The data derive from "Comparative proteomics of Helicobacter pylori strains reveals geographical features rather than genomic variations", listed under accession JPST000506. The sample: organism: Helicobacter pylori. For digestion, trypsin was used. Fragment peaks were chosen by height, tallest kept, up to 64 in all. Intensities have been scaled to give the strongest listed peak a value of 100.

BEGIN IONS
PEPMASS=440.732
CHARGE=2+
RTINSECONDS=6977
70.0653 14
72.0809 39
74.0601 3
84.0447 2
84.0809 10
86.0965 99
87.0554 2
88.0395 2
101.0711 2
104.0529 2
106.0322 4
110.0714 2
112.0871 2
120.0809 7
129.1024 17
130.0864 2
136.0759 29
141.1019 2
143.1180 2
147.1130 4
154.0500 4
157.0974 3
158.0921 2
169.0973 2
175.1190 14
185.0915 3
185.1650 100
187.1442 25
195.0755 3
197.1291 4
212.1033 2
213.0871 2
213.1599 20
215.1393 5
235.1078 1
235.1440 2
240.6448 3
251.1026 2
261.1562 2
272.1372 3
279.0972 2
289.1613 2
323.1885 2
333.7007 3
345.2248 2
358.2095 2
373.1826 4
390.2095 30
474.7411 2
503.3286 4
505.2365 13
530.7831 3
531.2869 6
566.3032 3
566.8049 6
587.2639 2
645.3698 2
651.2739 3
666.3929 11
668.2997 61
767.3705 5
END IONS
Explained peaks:
- immonium V, 72.0809
- immonium T, 74.0601
- immonium L/I, 86.0965
- immonium N, 87.0554
- immonium D, 88.0395
- immonium R-17, 112.0871
- immonium Y, 136.0759
- y1-17, 158.0921
- y1, 175.1190
- a2, 185.1650
- b2, 213.1599
- int(YD-28), 251.1026
- y2-17, 272.1372
- int(YD), 279.0972
- y2, 289.1613
- b3-18, 358.2095
- y3-17, 373.1826
- y3, 390.2095
- y4, 505.2365
- y5-17, 651.2739
- y5, 668.2997
- y6, 767.3705
Interpretation: LVYDTNR
Est. probability: 0.99
PTMs: none | Explained intensity: 71% | Bond coverage: 6 of 6 | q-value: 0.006 | Neutral mass: 879.449 Da